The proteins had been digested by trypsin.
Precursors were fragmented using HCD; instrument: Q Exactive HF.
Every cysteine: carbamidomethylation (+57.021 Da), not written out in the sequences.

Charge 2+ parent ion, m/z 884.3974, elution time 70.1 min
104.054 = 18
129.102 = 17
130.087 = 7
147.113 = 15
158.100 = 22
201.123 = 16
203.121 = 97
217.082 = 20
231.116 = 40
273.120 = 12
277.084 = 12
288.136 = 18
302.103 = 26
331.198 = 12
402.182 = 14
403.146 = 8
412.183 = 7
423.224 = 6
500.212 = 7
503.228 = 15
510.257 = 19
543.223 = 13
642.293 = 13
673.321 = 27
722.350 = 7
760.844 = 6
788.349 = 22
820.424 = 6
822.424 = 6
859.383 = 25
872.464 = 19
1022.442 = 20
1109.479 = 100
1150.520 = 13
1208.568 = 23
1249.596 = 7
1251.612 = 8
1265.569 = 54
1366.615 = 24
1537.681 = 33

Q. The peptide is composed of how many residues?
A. The peptide has 16 residues.

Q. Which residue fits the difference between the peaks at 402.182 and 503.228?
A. Taking the difference yields 101.046, in agreement with threonine (T), residue mass 101.048.

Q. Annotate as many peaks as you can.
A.
104.05,imm. M
129.10,y1-H2O
130.09,y1-NH3
147.11,y1
203.12,a2
231.12,b2
273.12,int(GNT)
288.14,b3
402.18,b4
423.22,y3
503.23,b5
510.26,y4
543.22,b6-NH3
642.29,b7-NH3
673.32,y5
788.35,y6
859.38,y7
1022.44,y8
1109.48,y9
1265.57,y11
1366.62,y12
1537.68,y14

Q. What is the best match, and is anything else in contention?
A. MVGNTGVSYADYSFEK
Reliability: 99%
Other candidates: n/a

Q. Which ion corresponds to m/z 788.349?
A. At m/z 788.349: y6, corresponding to the last 6 residues (DYSFEK), charge 1+.

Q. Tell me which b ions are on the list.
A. b2, b3, b4 and b5.